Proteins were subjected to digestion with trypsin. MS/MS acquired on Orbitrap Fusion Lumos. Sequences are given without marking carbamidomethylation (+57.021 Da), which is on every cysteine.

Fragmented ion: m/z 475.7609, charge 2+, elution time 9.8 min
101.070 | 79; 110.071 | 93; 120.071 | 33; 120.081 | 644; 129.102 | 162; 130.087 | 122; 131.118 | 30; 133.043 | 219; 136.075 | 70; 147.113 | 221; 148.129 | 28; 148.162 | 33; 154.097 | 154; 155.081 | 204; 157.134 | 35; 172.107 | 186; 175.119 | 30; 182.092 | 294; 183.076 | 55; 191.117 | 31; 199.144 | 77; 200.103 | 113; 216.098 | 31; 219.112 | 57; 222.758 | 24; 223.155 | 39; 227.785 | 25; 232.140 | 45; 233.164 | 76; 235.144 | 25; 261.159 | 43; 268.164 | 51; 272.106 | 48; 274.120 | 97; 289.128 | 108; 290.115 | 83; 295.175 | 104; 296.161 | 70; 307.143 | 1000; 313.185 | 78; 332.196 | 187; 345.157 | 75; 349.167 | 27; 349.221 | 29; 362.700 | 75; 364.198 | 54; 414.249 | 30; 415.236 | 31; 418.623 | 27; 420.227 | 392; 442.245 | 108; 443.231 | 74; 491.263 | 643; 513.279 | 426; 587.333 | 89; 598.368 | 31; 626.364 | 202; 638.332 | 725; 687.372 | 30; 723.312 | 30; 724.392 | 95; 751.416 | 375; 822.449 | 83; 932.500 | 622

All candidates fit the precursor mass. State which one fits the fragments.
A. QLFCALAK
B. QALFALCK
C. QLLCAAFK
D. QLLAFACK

(B)

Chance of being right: 0.99
Labelled peaks: 101.070: a(1); 120.081: F immonium; 129.102: y(1)-H2O; 130.087: y(1)-NH3; 133.043: C(cam) immonium; 147.113: y(1); 172.107: a(2); 182.092: b(2)-H2O; 183.076: b(2)-NH3; 191.117: int FA-CO; 200.103: b(2); 219.112: int FA; 233.164: int LF-CO; 261.159: int LF; 274.120: int LC; 290.115: y(2)-NH3; 295.175: b(3)-H2O; 296.161: b(3)-NH3; 307.143: y(2); 313.185: b(3); 332.196: int ALF; 345.157: int ALC; 420.227: y(3); 442.245: b(4)-H2O; 443.231: b(4)-NH3; 491.263: y(4); 513.279: b(5)-H2O; 626.364: b(6)-H2O; 638.332: y(5); 751.416: y(6); 822.449: y(7)